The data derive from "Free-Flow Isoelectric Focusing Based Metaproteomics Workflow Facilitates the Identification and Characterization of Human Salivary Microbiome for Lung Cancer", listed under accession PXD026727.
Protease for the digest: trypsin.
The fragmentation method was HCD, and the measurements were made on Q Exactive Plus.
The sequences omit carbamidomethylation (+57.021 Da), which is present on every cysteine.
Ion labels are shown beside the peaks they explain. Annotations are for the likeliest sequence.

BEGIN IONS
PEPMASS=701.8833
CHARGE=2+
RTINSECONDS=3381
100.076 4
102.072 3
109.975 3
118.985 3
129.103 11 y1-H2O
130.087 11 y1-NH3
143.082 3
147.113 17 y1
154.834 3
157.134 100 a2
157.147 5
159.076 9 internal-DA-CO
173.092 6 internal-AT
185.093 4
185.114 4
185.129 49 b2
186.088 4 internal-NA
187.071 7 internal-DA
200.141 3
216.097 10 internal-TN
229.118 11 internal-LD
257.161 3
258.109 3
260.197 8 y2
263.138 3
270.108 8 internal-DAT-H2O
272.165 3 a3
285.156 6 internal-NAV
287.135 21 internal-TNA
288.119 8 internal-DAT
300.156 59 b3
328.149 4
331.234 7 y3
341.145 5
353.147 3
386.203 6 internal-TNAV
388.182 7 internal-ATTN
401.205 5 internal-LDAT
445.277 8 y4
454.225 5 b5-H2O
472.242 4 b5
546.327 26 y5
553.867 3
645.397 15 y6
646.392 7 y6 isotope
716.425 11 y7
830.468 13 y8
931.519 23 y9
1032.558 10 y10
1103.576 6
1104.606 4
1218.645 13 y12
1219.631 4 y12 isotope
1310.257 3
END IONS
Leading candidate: ALDATTNAVTNALK
Estimated probability: 99%
Modified residues: none | Theoretical neutral mass: 1401.7464 Da | Cleavages seen: 12 of 13